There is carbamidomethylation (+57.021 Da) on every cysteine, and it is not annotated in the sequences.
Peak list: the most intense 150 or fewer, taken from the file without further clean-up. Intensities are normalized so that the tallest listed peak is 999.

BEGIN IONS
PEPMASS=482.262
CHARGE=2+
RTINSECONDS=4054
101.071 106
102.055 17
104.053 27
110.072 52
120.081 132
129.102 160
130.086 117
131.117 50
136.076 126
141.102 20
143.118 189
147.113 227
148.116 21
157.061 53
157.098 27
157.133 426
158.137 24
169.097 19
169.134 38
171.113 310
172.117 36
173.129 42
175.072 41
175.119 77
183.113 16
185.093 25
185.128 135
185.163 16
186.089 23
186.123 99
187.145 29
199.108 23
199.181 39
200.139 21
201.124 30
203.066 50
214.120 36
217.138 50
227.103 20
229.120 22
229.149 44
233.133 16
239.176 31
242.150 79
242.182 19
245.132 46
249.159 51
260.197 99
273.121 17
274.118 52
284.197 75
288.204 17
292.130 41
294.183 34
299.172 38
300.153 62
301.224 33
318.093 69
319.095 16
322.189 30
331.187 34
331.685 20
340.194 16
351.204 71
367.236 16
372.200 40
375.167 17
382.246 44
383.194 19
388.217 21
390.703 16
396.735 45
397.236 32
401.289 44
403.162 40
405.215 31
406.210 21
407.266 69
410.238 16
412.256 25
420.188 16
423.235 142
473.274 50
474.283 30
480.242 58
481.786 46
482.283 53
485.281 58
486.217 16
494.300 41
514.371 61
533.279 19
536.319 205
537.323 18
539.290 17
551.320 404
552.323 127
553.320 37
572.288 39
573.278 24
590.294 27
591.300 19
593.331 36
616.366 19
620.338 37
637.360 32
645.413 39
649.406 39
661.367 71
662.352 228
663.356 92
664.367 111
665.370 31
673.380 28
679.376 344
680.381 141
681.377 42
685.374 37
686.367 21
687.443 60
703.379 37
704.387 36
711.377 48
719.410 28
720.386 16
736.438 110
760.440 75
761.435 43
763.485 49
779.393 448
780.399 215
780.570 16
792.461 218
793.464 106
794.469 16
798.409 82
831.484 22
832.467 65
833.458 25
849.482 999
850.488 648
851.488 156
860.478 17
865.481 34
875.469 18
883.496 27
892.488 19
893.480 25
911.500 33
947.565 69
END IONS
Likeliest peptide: ALDALEGFK (secure, 99%)
Modifications: none | Theoretical neutral mass: 962.5073 Da | Matched intensity: 21% | Bonds covered: 8 of 8 | Source protein: Chaperonin GroEL (groL, A0A414L7M1) | Protein positions: 422-430 | Measured neutral mass: 962.509 Da | Order not fixed by the main ion series: none
Assigned peaks:
102.06: imm(E)
120.08: imm(F)
129.10: y1-H2O
130.09: y1-NH3
147.11: y1
148.12: y1 isotope
157.13: a2
158.14: a2 isotope
185.13: b2
294.18: y2
300.15: b3
351.20: y3
480.24: y4
593.33: y5
664.37: y6
665.37: y6 isotope
779.39: y7
780.40: y7 isotope
892.49: y8
Probable second peptide in the scan: TNRIPESIITFR (3+, m/z 482.94): y1 175.12, y2 322.19, b3 372.20, y3 423.24, b4 485.28, y4 536.32, y5 649.41, b6 711.38, y6 736.44, b7 798.41, y7 865.48, b8 911.50

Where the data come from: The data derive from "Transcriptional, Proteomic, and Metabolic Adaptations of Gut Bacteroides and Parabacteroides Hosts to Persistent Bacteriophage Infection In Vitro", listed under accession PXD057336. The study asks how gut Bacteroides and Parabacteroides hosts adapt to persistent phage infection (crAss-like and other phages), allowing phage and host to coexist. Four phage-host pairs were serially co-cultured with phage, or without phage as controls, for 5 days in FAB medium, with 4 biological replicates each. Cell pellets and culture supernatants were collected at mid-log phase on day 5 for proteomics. Proteins were digested with trypsin. These are HCD spectra acquired on Orbitrap Exploris 480.